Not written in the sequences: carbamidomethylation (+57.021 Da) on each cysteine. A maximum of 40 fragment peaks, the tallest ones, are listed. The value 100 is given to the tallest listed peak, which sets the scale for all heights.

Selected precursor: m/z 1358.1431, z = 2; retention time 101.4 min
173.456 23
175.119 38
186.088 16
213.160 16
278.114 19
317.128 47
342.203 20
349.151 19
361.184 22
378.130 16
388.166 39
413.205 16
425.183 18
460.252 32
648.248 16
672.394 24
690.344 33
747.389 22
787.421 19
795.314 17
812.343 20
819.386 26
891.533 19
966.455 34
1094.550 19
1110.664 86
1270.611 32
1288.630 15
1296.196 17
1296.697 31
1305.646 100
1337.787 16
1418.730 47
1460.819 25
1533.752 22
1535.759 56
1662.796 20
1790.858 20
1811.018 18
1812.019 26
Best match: MANAYNFIQEDLPNKFETEVGER 99%
PTMs: none | Precursor mass error: +2.6 ppm | Intensity explained: 57% | Backbone bonds with an ion: 15 of 22 | Protein's organism: Fusobacterium nucleatum
Labelled peaks: 175.119 is y(1)+ | 361.184 is y(3)+ | 460.252 is y(4)+ | 690.344 is y(6)+ | 819.386 is y(7)+ | 966.455 is y(8)+ | 1094.550 is y(9)+ | 1305.646 is y(11)+ | 1418.730 is y(12)+ | 1533.752 is y(13)+ | 1662.796 is y(14)+ | 1790.858 is y(15)+ | 317.128 is b(3)+ | 388.166 is b(4)+ | 812.343 is b(7)+ | 1288.630 is y(11)-NH3+ | 648.248 is b(6)-NH3+ | 795.314 is b(7)-NH3+ | 186.088 is AN internal | 278.114 is YN internal | 349.151 is NAY internal | 425.183 is YNF internal

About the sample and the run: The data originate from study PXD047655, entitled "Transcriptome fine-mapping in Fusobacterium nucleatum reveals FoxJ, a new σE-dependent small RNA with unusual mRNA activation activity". Sample source (organism): Fusobacterium nucleatum subsp. nucleatum ATCC 23726. Cleaved with trypsin. Spectra were recorded on Orbitrap Fusion using HCD fragmentation.